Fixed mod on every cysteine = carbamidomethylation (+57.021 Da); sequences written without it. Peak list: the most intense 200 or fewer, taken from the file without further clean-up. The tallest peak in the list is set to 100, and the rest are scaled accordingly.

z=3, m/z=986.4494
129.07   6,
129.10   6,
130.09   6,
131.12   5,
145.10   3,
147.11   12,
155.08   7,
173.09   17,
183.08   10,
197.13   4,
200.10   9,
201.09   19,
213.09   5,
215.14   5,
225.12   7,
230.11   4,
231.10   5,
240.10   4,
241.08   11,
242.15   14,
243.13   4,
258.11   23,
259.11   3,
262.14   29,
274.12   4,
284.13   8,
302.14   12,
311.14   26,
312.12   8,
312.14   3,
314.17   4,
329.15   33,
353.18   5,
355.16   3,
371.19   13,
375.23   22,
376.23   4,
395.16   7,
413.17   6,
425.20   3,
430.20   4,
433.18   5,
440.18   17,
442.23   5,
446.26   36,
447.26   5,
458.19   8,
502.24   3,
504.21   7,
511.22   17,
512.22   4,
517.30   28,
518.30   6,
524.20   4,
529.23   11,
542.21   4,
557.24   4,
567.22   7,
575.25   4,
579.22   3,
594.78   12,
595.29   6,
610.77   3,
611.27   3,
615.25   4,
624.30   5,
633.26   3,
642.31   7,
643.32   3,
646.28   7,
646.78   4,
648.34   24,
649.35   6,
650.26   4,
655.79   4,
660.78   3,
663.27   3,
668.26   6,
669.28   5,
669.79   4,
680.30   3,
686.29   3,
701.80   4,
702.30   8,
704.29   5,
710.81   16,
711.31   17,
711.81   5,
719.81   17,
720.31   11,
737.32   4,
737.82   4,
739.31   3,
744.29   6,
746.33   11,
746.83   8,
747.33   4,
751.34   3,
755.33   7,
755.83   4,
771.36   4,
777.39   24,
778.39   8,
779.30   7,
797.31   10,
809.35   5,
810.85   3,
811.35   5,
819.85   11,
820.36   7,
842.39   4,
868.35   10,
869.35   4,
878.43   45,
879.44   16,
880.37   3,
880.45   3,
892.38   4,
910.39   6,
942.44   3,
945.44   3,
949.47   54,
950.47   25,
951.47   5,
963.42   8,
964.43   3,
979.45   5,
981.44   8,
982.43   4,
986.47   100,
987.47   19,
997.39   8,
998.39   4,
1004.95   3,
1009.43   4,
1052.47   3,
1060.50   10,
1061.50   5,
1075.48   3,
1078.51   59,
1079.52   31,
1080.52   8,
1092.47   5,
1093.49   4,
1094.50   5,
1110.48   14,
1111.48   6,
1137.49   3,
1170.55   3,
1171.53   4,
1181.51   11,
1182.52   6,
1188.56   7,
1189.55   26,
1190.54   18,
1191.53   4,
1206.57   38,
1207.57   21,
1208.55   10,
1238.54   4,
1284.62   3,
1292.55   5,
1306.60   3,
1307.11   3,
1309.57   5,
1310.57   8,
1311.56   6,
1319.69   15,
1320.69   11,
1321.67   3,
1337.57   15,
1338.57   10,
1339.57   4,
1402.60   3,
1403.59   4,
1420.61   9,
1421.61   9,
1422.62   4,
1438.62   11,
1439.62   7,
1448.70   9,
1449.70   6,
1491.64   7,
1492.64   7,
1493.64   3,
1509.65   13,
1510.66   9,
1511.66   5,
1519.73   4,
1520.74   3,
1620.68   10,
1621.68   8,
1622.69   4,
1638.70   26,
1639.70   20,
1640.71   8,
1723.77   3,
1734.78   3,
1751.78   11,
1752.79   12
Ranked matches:
- EAQEALEAHNDETAELQEATEMAALDK	confident, 99%
Precursor error: +0.7 ppm
Intensity explained: 72%
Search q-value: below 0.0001
Protein: Dynactin subunit 1 (LOC113492373, A0A7E5VBP3)
Location: 280-306
Organism: Trichoplusia ni
Measured neutral mass: 2956.326 Da
What each peak is:
- y1-18, 129.10
- y1-17, 130.09
- y1, 147.11
- a2, 173.09
- b2-18, 183.08
- internal AQ, 200.10
- b2, 201.09
- internal ET-18, 213.09
- internal LE-28, 215.14
- internal LE-18, 225.12
- internal QE-28, 230.11
- internal ET, 231.10
- internal QE-18, 240.10
- internal LQ, 242.15
- internal LE, 243.13
- internal QE, 258.11
- internal QE 13C, 259.11
- y2, 262.14
- internal MAA, 274.12
- internal ETA-18, 284.13
- internal ETA, 302.14
- b3-18, 311.14
- b3-17, 312.12
- b3-18 13C, 312.14
- internal EAL, 314.17
- b3, 329.15
- internal ELQ-18, 353.18
- internal ELQ, 371.19
- y3, 375.23
- y3 13C, 376.23
- a4, 430.20
- internal ATEM, 433.18
- b4-18, 440.18
- internal QEAL, 442.23
- y4, 446.26
- y4 13C, 447.26
- b4, 458.19
- b5-18, 511.22
- b5-18 13C, 512.22
- y5, 517.30
- y5 13C, 518.30
- b5, 529.23
- y11-18(2+), 594.78
- y11-18(2+) 13C, 595.29
- b6-18, 624.30
- b6, 642.31
- b6 13C, 643.32
- y6, 648.34
- y6 13C, 649.35
- b12-17(2+), 660.78
- b12(2+), 669.28
- b12(2+) 13C, 669.79
- b13-18(2+), 710.81
- b13-18(2+) 13C, 711.31
- b13-18(2+) 13C2, 711.81
- b13(2+), 719.81
- b13(2+) 13C, 720.31
- b14-18(2+), 746.33
- b14-18(2+) 13C, 746.83
- b14-18(2+) 13C2, 747.33
- b14(2+), 755.33
- b14(2+) 13C, 755.83
- b7, 771.36
- y7, 777.39
- y7 13C, 778.39
- b15-18(2+), 810.85
- b15-18(2+) 13C, 811.35
- b15(2+), 819.85
- b15(2+) 13C, 820.36
- b8, 842.39
- y8, 878.43
- y8 13C, 879.44
- y9, 949.47
- y9 13C, 950.47
- y9 13C2, 951.47
- b9, 979.45
- y18-17(2+), 981.44
- b18(2+), 1004.95
- y10-18, 1060.50
- y10-18 13C, 1061.50
- y10, 1078.51
- y10 13C, 1079.52
- y10 13C2, 1080.52
- y11-18, 1188.56
- y11-17, 1189.55
- y11-17 13C, 1190.54
- y11, 1206.57
- y11 13C, 1207.57
- y24-17(2+), 1306.60
- y24-17(2+) 13C, 1307.11
- a12, 1309.57
- a12 13C, 1310.57
- a12 13C2, 1311.56
- b12, 1337.57
- b12 13C, 1338.57
- b12 13C2, 1339.57
- b13-18, 1420.61
- b13-18 13C, 1421.61
- b13-18 13C2, 1422.62
- b13, 1438.62
- b13 13C, 1439.62
- y13, 1448.70
- y13 13C, 1449.70
- b14-18, 1491.64
- b14-18 13C, 1492.64
- b14-18 13C2, 1493.64
- b14, 1509.65
- b14 13C, 1510.66
- b14 13C2, 1511.66
- y14, 1519.73
- y14 13C, 1520.74
- b15-18, 1620.68
- b15-18 13C, 1621.68
- b15-18 13C2, 1622.69
- b15, 1638.70
- b15 13C, 1639.70
- b15 13C2, 1640.71
- b16, 1751.78
- b16 13C, 1752.79

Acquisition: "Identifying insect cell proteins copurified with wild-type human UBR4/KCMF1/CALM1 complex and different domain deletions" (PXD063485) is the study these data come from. Organism(s): Trichoplusia ni. Experimental condition: strain: High Five cells; material: purified recombinant human UBR4/KCMF1/CALM1 complex with copurified insect proteins; extract: HisTrap affinity and size-exclusion purification. Proteins were cut into peptides with trypsin. Acquisition details: instrument Orbitrap Exploris 480, fragmentation HCD.